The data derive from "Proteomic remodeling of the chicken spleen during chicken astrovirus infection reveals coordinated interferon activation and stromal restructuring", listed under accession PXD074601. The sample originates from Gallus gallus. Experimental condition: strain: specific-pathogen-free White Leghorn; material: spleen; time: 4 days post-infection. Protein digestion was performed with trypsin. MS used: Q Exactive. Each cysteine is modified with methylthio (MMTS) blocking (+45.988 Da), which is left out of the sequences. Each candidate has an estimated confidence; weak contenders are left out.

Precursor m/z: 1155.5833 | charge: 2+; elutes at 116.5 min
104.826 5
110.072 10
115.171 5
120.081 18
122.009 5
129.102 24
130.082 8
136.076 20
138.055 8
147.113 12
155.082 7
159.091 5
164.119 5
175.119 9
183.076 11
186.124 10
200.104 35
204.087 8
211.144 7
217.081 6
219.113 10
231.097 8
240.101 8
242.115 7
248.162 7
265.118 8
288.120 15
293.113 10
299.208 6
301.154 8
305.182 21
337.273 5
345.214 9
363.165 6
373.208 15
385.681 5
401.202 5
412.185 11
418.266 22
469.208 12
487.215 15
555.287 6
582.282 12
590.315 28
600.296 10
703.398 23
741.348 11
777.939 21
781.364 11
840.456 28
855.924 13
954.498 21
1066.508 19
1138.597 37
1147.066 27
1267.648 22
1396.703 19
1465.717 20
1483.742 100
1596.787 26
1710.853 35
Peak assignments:
immonium H 110.072
y1-H2O 129.102
y1 147.113
b2-NH3 183.076
b2 200.104
int. SE 217.081
int. TE 231.097
y2 248.162
int. TEG 288.120
b3 301.154
y3 305.182
int. TEGI 401.202
b4-H2O 412.185
y4 418.266
b5-H2O 469.208
b5 487.215
b6-H2O 582.282
y6 590.315
b6 600.296
y7 703.398
y8 840.456
y16++ 855.924
y9 954.498
precursor-NH3++ 1147.066
y12 1267.648
y13 1396.703
y14-H2O 1465.717
y14 1483.742
y16 1710.853
Interpretation: AQTEGINISEEALNHLGDIGTK
Assignment confidence: confident
Mods: none; Formula: C97H160N28O37; Error: +0.9 ppm; Matched intensity: 63%; Bond coverage: 15 of 21; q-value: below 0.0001; Protein: RuvB-like helicase (RUVBL1, A0A8V1AE58); Protein's organism: Gallus gallus